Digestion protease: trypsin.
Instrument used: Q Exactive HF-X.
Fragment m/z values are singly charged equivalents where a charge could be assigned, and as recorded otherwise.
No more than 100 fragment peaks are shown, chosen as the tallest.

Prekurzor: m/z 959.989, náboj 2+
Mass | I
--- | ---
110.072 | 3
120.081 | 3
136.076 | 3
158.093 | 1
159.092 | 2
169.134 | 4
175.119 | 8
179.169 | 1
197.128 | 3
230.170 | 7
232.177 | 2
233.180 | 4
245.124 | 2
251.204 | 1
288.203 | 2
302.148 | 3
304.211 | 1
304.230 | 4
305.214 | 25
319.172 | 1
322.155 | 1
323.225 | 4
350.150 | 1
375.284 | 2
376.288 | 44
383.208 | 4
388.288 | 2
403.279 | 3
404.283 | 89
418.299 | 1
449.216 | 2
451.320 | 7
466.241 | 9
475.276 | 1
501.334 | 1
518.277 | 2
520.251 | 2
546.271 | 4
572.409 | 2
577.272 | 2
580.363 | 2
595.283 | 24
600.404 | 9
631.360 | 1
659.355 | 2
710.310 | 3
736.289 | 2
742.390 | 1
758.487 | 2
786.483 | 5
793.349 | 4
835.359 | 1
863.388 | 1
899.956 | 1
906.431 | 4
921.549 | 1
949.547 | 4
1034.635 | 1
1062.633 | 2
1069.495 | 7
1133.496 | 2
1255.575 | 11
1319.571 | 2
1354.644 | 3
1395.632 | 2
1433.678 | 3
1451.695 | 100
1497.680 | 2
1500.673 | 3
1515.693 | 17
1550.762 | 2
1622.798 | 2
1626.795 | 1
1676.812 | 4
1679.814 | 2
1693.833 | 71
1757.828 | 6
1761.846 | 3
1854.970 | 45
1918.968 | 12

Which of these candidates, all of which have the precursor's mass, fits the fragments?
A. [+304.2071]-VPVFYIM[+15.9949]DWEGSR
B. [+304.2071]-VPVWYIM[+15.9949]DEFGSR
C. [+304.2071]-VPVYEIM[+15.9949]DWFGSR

(B)
b and y ions that find a matching peak: 7 for A, 14 for B and 8 for C.

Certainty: near certain
Annotated peaks:
y1: 175.12
y3: 319.17
y4: 466.24
y5: 595.28
y6: 710.31
y9: 1133.50
y10: 1319.57
y12: 1515.69
b1: 404.28
b2: 501.33
b3: 600.40
b4: 786.48
b5: 949.55
b6: 1062.63
y1-NH3: 158.09
y2-NH3: 245.12
y3-NH3: 302.15
y4-NH3: 449.22
y5-H2O: 577.27
y7-CH4SO: 793.35
y8-CH4SO: 906.43
y9-CH4SO: 1069.50
y10-CH4SO: 1255.58
y11-CH4SO: 1354.64
y12-CH4SO: 1451.70
y12-H2O: 1497.68
a1: 376.29
a3: 572.41
a4: 758.49
a5: 921.55
a6: 1034.64
p: 1918.97
int PVW: 383.21
int PVWY: 546.27
int PVWYI: 659.36
F immonium: 120.08
Y immonium: 136.08
W immonium: 159.09
intact tag: 305.21